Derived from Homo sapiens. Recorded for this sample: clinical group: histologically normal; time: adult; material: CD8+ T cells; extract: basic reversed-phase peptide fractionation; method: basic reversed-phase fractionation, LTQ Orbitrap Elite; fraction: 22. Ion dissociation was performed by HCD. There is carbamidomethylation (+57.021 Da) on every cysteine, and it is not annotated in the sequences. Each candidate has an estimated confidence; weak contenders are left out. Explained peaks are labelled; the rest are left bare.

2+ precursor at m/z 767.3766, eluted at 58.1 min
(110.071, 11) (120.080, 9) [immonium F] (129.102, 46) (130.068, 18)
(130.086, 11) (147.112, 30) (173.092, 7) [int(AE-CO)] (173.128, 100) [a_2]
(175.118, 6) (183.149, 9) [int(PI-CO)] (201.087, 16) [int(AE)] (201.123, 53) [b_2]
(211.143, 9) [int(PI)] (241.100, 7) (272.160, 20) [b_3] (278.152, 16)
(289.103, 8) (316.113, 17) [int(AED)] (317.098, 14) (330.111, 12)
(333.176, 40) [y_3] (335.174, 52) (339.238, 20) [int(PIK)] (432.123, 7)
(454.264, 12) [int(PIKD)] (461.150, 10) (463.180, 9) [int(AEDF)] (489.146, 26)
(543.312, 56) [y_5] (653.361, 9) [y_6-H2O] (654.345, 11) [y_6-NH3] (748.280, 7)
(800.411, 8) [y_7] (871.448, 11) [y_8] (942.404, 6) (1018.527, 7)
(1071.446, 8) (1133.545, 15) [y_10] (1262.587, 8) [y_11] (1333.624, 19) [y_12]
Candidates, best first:
1. SLAEDFAEQPIKDA (confident)
PTMs: none | Chemical formula: C67H104N16O25 | Precursor error: +1.8 ppm | Matched intensity: 60% | Protein match: Hypoxia up-regulated protein 1 (HYOU1, Q9Y4L1) | Protein's organism: Homo sapiens | Stretches of unproven order: S1-L2, D5-F6, E8-Q9, P10-I11, K12-A14